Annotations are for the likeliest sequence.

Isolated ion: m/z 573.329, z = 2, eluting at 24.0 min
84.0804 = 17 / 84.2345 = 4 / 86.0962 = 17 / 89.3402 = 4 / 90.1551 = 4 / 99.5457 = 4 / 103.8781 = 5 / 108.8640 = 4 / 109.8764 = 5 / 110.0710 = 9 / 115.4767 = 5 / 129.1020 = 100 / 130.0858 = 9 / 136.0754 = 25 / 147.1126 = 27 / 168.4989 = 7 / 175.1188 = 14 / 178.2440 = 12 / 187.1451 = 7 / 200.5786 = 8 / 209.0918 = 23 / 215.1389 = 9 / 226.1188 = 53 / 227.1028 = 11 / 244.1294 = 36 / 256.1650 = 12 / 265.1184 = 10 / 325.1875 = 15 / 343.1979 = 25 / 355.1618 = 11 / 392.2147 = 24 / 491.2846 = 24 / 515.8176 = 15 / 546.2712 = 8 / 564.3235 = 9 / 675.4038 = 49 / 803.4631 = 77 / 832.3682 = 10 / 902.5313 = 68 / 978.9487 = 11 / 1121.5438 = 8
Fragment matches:
- 84.0804: Imm-K-NH3
- 86.0962: Imm-L/I
- 129.1020: y1-H2O
- 130.0858: y1-NH3
- 147.1126: y1
- 226.1188: b2-H2O
- 227.1028: b2-NH3
- 244.1294: b2
- 325.1875: b3-H2O
- 343.1979: b3
- 392.2147: y4
- 491.2846: y5
- 515.8176: y10^2
- 564.3235: p-H2O^2
- 675.4038: y7
- 803.4631: y8
- 902.5313: y9
Suggested sequence: DKVQAIVSGTK
Est. probability: 0.99
Chemical formula: C49H88N14O17 | Theoretical neutral mass: 1144.6452 Da | Share of listed intensity explained: 73% | Backbone bonds with an ion: 7 of 10 | Measured neutral mass: 1144.643 Da | Order taken from the database: A5-I6, S8-T10

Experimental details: The sample analysed here came from Prevotella intermedia ATCC 25611 = DSM 20706. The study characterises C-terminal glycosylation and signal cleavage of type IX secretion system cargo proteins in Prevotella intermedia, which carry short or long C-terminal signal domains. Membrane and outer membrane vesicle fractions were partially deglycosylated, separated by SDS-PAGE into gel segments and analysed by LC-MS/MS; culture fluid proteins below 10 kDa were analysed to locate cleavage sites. Experimental condition: strain: ATCC 25611; medium: brain-heart infusion and tryptic soy broth with hemin, vitamin K and cysteine; time: 24 h growth. The digesting enzyme was trypsin. Source instrument: Orbitrap Fusion Lumos.